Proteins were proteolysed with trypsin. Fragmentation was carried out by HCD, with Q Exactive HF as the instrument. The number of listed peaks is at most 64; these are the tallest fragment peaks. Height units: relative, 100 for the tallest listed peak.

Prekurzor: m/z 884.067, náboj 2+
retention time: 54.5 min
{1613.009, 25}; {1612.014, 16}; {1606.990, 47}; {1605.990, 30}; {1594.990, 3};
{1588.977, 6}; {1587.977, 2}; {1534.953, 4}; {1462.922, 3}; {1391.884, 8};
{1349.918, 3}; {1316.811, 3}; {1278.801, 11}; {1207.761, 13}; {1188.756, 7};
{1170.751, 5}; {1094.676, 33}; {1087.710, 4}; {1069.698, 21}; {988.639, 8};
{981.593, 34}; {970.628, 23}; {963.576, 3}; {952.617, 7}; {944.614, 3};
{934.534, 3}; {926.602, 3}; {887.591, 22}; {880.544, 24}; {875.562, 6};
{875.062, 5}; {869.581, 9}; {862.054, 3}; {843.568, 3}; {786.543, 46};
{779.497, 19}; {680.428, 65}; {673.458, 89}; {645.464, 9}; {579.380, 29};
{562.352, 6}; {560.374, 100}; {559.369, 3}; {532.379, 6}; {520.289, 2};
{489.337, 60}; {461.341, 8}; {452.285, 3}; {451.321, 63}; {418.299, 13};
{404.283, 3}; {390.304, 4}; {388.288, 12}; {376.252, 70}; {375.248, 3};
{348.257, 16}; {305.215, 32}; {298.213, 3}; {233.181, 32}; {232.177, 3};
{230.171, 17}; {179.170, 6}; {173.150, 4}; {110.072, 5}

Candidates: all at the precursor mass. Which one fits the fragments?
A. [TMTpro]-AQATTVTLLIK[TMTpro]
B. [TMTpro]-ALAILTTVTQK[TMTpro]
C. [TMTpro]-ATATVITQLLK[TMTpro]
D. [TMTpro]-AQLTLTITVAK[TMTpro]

It's B: [TMTpro]-ALAILTTVTQK[TMTpro]. b and y ions that find a matching peak: 4 for A, 20 for B, 4 for C and 4 for D.

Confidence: 0.99
Peak assignments: 451.321 y1 | 579.380 y2 | 680.428 y3 | 779.497 y4 | 880.544 y5 | 981.593 y6 | 1094.676 y7 | 1207.761 y8 | 1278.801 y9 | 1391.884 y10 | 376.252 b1 | 489.337 b2 | 560.374 b3 | 673.458 b4 | 786.543 b5 | 887.591 b6 | 988.639 b7 | 1087.710 b8 | 1188.756 b9 | 1316.811 b10 | 562.352 y2-NH3 | 963.576 y6-H2O | 869.581 b6-H2O | 970.628 b7-H2O | 1069.698 b8-H2O | 1170.751 b9-H2O | 348.257 a1 | 461.341 a2 | 532.379 a3 | 645.464 a4 | 875.062 precursor-H2O^2 | 875.562 precursor-NH3^2 | 298.213 int(LAI) | 305.215 cleaved tag